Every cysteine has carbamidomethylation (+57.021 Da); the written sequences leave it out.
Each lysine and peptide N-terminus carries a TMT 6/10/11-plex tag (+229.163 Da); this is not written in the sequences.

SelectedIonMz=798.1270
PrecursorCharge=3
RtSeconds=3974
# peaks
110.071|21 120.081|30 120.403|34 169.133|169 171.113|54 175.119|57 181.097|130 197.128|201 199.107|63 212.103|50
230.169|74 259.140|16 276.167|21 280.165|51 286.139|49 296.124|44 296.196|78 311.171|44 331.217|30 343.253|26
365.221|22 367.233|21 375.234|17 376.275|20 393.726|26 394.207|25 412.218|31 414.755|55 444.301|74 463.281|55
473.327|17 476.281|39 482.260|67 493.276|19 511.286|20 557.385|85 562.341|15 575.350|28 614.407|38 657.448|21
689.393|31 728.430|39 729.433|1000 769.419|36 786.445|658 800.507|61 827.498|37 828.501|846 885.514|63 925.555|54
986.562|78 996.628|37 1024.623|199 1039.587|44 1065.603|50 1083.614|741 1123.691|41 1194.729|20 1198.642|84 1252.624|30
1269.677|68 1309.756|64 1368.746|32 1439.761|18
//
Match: TLLGDVPVVADPTVPNVTVTR - 0.99
Mods: only the fixed ones
Chemical formula: C104[13C]4H183N26[15N]O33
Calculated mass: 2391.3576 Da
Mass error: +0.6 ppm
Explained intensity: 90%
Bonds covered: 20 of 20
Protein: Rho GDP-dissociation inhibitor 2 (Arhgdib, Q61599)
Position in protein: 50-70
Precursor neutral mass: 2391.359 Da
Order taken from the database: none
Fragment matches: y1 175.119; y2 276.167; y3 375.234; y4 476.281; y5 575.350; y6 689.393; y7 786.445; y7(2+) 393.726; y8 885.514; y9 986.562; y10 1083.614; y11 1198.642; y12 1269.677; y13 1368.746; b1 331.217; b2 444.301; b3 557.385; b4 614.407; b5 729.433; b6 828.501; b7 925.555; b8 1024.623; b9 1123.691; b10 1194.729; b11 1309.756; y2-17 259.140; y7-17 769.419; y10-18 1065.603; a6 800.507; a8 996.628; internal VP-28 169.133; internal LG 171.113; internal PT-18 181.097; internal VP 197.128; internal PT 199.107; internal PN 212.103; internal LGD 286.139; internal VPV 296.196; internal VPN 311.171; internal PVVA 367.233; internal TVPN 412.218; internal PVVAD 482.260; internal PNVTV 511.286; cleaved tag 230.169

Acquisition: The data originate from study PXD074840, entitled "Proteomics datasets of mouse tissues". Organism: Mus musculus. Conditions of this sample: strain: C57BL/6N; sex: male and female mixed in TMT set. Proteins were proteolysed with trypsin. How were the spectra acquired? On Orbitrap Exploris 240, using HCD.